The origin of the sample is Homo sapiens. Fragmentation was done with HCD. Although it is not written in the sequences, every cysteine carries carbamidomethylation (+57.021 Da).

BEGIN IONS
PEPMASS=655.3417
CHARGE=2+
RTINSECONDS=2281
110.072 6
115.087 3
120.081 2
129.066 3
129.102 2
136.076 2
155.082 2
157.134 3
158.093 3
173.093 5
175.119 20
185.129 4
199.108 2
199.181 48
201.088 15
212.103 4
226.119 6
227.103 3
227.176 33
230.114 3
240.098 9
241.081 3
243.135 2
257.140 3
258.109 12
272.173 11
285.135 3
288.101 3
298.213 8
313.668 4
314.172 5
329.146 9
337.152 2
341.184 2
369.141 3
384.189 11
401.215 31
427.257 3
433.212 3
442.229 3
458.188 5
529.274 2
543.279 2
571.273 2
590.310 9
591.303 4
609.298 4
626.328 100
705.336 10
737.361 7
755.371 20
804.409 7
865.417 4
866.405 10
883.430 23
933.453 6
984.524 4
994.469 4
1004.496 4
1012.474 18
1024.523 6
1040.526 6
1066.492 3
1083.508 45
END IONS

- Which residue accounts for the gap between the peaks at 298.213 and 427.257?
  A difference of 129.044 is observed; it matches glutamate (E), residue mass 129.043.

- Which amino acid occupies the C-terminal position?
  R, that is, arginine.

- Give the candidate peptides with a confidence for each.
  LLAEQEPQPER (confident)

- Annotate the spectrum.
  626.328 [y5], 199.181 [a2], 1083.508 [y9], 227.176 [b2], 401.215 [y3], 883.430 [y7], 755.371 [y6], 175.119 [y1], 1012.474 [y8], 201.088 [int AE], 258.109 [int EQ], 384.189 [y3-NH3], 866.405 [y7-NH3], 329.146 [int AEQ], 240.098 [int EQ-H2O], 298.213 [b3], 737.361 [y6-H2O], 226.119 [int PQ], 458.188 [int AEQE], 314.172 [int LAE], 173.093 [int AE-CO], 185.129 [int LA], 609.298 [y5-NH3], 865.417 [y7-H2O], 994.469 [y8-H2O], 313.668 [y5++], 433.212 [y7-H2O++], 227.103 [int EP], 1066.492 [y9-NH3], 157.134 [int LA-CO], 230.114 [int EQ-CO], 427.257 [b4], 442.229 [int LAEQ], 158.093 [y1-NH3], 529.274 [y4], 199.108 [int EP-CO]

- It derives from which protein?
  Adenylyltransferase and sulfurtransferase MOCS3 (MOCS3, O95396), residues 32 to 42.

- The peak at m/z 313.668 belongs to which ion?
  For m/z 313.668, the assignment is y5++: the last 5 residues (PQPER), charge 2+.